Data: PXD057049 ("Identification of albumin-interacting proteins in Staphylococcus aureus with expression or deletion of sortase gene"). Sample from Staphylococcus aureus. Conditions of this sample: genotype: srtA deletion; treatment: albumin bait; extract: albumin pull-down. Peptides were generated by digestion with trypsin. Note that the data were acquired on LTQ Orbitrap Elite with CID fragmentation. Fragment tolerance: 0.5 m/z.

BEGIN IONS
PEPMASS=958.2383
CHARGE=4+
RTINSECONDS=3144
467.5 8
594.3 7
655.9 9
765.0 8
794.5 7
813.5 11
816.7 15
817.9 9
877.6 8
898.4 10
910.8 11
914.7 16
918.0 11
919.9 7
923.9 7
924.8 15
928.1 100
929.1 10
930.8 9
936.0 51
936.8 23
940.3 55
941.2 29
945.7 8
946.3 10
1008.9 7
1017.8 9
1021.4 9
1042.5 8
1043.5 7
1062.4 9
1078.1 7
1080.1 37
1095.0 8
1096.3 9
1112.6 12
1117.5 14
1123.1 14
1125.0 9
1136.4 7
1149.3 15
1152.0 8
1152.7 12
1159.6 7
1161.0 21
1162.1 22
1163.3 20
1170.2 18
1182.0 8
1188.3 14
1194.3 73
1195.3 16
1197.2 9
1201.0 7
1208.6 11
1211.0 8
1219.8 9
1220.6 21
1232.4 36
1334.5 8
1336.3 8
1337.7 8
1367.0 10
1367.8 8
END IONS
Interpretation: no confident match
Precursor neutral mass: 3828.924 Da